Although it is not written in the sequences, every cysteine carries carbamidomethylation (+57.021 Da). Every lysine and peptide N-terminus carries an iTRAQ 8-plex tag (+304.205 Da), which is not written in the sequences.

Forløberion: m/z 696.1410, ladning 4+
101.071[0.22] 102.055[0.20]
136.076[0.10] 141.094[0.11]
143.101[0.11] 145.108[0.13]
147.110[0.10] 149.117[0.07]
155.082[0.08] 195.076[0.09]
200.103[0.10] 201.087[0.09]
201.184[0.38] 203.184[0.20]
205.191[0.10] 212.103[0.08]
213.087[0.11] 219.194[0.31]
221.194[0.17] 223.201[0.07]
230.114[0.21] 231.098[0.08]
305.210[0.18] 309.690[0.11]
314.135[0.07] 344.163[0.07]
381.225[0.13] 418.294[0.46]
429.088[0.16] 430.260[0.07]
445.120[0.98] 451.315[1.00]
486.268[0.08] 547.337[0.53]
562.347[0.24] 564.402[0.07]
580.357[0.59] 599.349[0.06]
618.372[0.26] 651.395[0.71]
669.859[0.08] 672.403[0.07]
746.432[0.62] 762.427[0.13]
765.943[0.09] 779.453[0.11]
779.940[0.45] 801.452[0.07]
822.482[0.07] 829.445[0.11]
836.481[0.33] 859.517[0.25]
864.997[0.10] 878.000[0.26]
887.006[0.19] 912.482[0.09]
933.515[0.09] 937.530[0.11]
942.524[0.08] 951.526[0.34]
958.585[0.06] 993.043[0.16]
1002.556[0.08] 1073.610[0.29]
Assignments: 451.315 [y1 +K], 580.357 [y2 +E], 651.395 [y3 +A], 779.453 [y4 +Q], 912.482 [y13^2], 418.294 [b1 +L], 547.337 [b2 +E], 618.372 [b3 +A], 746.432 [b4 +Q], 859.517 [b5 +L], 958.585 [b6 +V], 1073.610 [b7 +D], 779.940 [b11^2], 836.481 [b12^2 +L], 887.006 [b13^2 +T], 951.526 [b14^2 +E], 562.347 [y2-H2O], 762.427 [y4-NH3], 381.225 [y4-H2O^2], 878.000 [b13-H2O^2], 942.524 [b14-H2O^2], 993.043 [b15-H2O^2], 200.103 [internal-AQ], 201.087 [internal-EA], 212.103 [internal-TQ-H2O], 213.087 [internal-TE-H2O], 230.114 [internal-TQ], 231.098 [internal-TE], 486.268 [internal-LRSE], 101.071 [imm(Q)], 102.055 [imm(E)], 305.210 [whole tag]
Best match: LEAQLVDLRSELTETQAEK
ID confidence: very high
PTMs: only the fixed ones
Calculated mass: 2780.5381 Da
From protein: Golgi-associated PDZ and coiled-coil motif-containing protein (Gopc, A0A8I5ZTW6)
Position in protein: 95-113
Residues whose order the peaks leave open: L8-E11

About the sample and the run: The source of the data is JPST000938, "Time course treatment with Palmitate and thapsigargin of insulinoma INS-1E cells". Organism: Rattus rattus. Recorded for this sample: material: INS-1E insulinoma cells; strain: INS-1E. Enzymatic digestion was performed using trypsin. Instrument used: LTQ Orbitrap Velos. Fragmentation used: HCD.